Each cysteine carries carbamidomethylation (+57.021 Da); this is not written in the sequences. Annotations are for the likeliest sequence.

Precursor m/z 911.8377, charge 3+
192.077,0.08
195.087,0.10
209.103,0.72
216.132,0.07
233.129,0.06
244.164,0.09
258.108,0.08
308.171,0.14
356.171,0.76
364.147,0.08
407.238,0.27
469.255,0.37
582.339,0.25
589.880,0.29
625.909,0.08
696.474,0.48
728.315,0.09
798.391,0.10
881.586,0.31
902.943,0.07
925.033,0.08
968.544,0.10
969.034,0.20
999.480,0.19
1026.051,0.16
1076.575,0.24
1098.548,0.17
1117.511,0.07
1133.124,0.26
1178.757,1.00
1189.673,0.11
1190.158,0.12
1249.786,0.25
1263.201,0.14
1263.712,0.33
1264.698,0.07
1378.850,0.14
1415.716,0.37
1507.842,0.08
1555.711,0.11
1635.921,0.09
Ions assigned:
209.10  b2
258.11  internal QE
356.17  b3
469.26  b4
582.34  b5
589.88  y11 2+
696.47  y6
881.59  y8
925.03  y18 2+
968.54  y19 2+
999.48  b10
1026.05  y20 2+
1076.58  y21 2+
1098.55  b11
1133.12  y22 2+
1178.76  y11
1189.67  y23 2+
1249.79  y12
1263.20  y24 2+
1263.71  y24 2+ M+1
1378.85  y13
1555.71  b15
1635.92  y15
Best match: AHFILTDSGGVQEEAPSLGKPVLVLR (confidence 99%)
Molecular formula: C123H201N33O37
Calculated mass: 2732.4861 Da
Intensity explained: 76%
Backbone bonds with an ion: 14 of 25
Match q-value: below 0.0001
Source protein: UDP-N-acetylglucosamine 2-epimerase (non-hydrolyzing) (BATR1942_15730, A0ABM5M1R5)
Neutral mass: 2732.491 Da

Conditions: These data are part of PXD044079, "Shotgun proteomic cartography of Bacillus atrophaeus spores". Sample source (organism): Bacillus atrophaeus ATCC 9372. Sample conditions: strain: ATCC 9372; material: spores; extract: SDS-PAGE single band, trypsin digest. Proteolysis was carried out with trypsin. Spectra from Q Exactive HF.